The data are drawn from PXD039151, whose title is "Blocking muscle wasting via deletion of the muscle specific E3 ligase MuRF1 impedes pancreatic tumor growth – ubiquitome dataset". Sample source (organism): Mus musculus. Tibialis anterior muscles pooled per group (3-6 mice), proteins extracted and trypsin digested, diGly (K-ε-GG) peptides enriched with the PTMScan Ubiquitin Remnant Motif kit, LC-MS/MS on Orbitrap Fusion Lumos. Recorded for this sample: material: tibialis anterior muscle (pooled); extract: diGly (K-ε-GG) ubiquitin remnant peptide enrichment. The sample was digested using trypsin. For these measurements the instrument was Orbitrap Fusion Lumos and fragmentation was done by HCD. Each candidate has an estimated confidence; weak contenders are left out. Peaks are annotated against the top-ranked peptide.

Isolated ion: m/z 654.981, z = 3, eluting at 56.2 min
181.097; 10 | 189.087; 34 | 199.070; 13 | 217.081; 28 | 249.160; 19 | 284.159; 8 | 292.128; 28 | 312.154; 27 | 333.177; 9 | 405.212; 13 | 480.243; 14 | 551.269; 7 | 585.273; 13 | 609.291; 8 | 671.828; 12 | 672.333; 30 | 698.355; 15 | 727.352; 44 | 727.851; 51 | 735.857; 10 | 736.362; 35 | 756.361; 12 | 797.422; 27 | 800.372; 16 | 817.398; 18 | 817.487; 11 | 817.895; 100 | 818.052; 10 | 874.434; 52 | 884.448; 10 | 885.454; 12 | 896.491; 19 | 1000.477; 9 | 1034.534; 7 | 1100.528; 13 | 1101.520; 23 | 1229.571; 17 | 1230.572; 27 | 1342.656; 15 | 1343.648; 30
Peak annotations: 333.18 is y3 +GEK, 480.24 is y4 +F, 609.29 is y5 +E, 756.36 is y6 +F, 884.45 is y7 +K, 1100.53 is y9 +TD, 1229.57 is y10 +E, 1342.66 is y11 +L, 671.83 is y11(2+), 735.86 is y12(2+) +Q, 817.40 is y13(2+) +Y, 217.08 is b2 +DT, 727.35 is y12-17(2+), 199.07 is b2-18, 312.15 is b3-18, 189.09 is a2, 405.21 is int. LYQ, 727.85 is y12-17(2+) iso1
Best match: DTLYQLETDKFEFGEK, probability 0.99
Mods: none
Theoretical neutral mass: 1961.9258 Da
Backbone bonds with an ion: 11 of 15
Protein: Troponin T, fast skeletal muscle (Tnnt3, Q9QZ47)
Position in protein: 219-234
Neutral mass: 1961.921 Da